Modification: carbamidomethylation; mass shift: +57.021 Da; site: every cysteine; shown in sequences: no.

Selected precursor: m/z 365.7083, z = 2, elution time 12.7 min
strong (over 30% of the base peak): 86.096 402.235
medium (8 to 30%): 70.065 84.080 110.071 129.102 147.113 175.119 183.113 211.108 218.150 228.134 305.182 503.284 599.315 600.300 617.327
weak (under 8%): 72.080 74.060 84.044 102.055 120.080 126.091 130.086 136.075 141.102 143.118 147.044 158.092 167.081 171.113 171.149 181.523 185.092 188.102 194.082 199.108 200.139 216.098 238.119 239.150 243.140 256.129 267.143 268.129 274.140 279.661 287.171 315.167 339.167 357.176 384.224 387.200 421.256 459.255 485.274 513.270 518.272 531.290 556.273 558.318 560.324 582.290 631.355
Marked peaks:
70.065: P immonium
74.060: T immonium
84.080: K-NH3 immonium
86.096: L/I immonium
129.102: y(1)-H2O
130.086: y(1)-NH3
147.113: y(1)
167.081: internal-PS-H2O
171.113: internal-TP-CO
185.092: internal-PS
188.102: internal-NT-CO
199.108: internal-TP
200.139: a(2)
211.108: b(2)-NH3
216.098: internal-NT
218.150: y(2)
228.134: b(2)
238.119: internal-PSA-H2O
243.140: y(5)-H2O²⁺
256.129: internal-PSA
287.171: y(3)-H2O
305.182: y(3)
357.176: internal-TPSA
384.224: y(4)-H2O
402.235: y(4)
485.274: y(5)-H2O
503.284: y(5)
513.270: b(5)
599.315: y(6)-H2O
600.300: y(6)-NH3
617.327: y(6)
Putative IDs: {"LNTPSAK": "99%"}
Modifications: none
Molecular formula: C31H55N9O11
Cleavages seen: 6 of 6
Species: Toxoplasma gondii
Stretches of unproven order: none

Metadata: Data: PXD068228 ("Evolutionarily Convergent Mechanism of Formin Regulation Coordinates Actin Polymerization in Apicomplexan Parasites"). The material is from Toxoplasma gondii ME49. Experimental condition: strain: ME49; extract: in-gel tryptic digest. The proteins underwent trypsin digestion. Note that the instrument was Orbitrap Eclipse.